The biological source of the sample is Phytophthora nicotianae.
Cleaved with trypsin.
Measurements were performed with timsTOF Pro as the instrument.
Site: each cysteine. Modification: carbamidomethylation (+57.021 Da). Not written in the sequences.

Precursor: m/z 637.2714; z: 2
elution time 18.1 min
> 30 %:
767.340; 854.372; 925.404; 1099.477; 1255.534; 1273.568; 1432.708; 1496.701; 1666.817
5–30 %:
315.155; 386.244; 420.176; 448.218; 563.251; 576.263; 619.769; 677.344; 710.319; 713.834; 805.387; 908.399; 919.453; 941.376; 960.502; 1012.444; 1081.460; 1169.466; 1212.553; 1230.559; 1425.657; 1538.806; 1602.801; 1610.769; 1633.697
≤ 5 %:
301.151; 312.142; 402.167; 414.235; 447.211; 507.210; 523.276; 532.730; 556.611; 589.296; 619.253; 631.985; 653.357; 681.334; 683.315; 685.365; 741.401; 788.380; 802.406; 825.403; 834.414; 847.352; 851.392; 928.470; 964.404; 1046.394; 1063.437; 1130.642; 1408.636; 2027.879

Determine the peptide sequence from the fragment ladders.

Since the precursor at m/z 637.2714 has charge 2+, its neutral mass is 1272.528 Da.

For the y series, read from the C-terminus and start from water plus a proton (19.018):
y? 448.218: +429.200 = a stretch that the mass alone does not identify
y? 563.251: +115.033 = D
y? 710.319: +147.068 = F
y? 767.340: +57.021 = G
y? 854.372: +87.032 = S
y? 925.404: +71.032 = A
y? 1012.444: +87.040 = S
y? 1099.477: +87.033 = S
Spacing between the final y ion and MH+: 174.06 = tentatively S + S

The b ions, taken from the N-terminus, build up from a proton (1.007):
b? 420.176: +419.169 = a stretch that the mass alone does not identify
b? 507.210: +87.034 = S

That gives {174.06}SSASGFD{429.200}; these steps do not settle the rest.

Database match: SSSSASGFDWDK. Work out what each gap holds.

The gap of 174.06 is SS, calculated 174.064.
The gap of 429.200 is WDK, calculated 429.201.
The peptide's calculated mass is 1272.526 Da.

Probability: 0.99
Fragment matches: 402.167 [b5-18], 420.176 [b5], 448.218 [y3], 507.210 [b6], 563.251 [y4], 710.319 [y5], 767.340 [y6], 854.372 [y7], 925.404 [y8], 1012.444 [y9], 1081.460 [y10-18], 1099.477 [y10]